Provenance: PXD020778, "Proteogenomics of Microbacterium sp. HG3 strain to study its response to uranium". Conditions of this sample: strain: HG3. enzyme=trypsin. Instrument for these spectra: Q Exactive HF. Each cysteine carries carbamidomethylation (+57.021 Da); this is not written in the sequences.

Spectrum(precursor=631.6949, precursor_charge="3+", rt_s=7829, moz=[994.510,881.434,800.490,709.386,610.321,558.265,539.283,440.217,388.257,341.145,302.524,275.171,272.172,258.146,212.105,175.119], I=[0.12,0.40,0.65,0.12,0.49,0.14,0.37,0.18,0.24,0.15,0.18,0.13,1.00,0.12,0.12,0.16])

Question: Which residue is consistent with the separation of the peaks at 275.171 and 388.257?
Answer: The peaks are 113.086 apart, matching leucine or isoleucine (L/I) with residue mass 113.084.

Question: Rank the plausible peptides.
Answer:
#1 PNEVVAVGDLVEALVLQK (confidence 99%)

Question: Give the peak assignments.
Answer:
* 212.105 = b2
* 258.146 = y2-NH3
* 275.171 = y2
* 341.145 = b3
* 388.257 = y3
* 440.217 = b4
* 539.283 = b5
* 610.321 = b6
* 709.386 = b7
* 800.490 = y7
* 881.434 = b9
* 994.510 = b10

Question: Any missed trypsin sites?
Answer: Count: 0.

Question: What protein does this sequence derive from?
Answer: 30S ribosomal protein S1 (rpsA, A0ACD4B9M4, Microbacterium maritypicum), residues 78 to 95.

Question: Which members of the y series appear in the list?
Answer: y2, y3 and y7.